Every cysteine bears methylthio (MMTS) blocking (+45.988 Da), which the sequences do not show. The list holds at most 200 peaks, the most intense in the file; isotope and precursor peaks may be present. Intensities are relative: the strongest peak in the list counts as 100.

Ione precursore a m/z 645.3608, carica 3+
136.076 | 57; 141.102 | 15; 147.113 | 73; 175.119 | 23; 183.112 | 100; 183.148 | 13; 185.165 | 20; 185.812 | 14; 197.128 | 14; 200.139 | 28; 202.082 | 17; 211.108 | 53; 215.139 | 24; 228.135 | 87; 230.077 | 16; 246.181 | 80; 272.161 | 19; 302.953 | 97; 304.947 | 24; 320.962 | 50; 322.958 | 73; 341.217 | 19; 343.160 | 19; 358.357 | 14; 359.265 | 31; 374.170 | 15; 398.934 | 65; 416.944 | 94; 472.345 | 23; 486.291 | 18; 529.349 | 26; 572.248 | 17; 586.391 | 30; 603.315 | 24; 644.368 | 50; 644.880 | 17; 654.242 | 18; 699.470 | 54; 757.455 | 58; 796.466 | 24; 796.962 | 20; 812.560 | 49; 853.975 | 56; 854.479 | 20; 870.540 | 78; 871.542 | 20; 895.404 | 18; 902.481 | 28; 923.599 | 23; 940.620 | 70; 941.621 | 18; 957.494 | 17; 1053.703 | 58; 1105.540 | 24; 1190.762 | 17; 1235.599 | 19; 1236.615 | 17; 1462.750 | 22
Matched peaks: 228.14 b2, 246.18 y2, 147.11 y1, 940.62 y8, 1053.70 y9, 853.98 y15++, 699.47 y6, 211.11 b2-NH3, 812.56 y7, 359.27 y3, 586.39 y5, 902.48 y16-NH3++, 200.14 a2, 796.47 y14++, 923.60 y8-NH3, 472.35 y4, 796.96 y14++ M+1, 854.48 y15++ M+1, 341.22 int(LLN), 1235.60 b11, 343.16 b3, 941.62 y8 M+1, 202.08 int(NN(deam)-CO), 1190.76 y10, 230.08 int(NN(deam))
Call: LNN(deam)GTNEHIQLLNLLVK
Match confidence: 0.98
Modified residues: deamidation on N3
Formula: C85H144N24O27
Calculated mass: 1933.0633 Da
Organism: Saccharomyces cerevisiae

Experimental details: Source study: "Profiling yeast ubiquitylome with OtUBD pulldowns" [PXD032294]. Sampled organism(s): Saccharomyces cerevisiae. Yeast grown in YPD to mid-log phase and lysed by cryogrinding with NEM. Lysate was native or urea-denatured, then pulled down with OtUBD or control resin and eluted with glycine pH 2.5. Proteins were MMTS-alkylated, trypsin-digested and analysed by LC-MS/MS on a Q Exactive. The digesting enzyme was trypsin. The spectra were recorded on Q Exactive.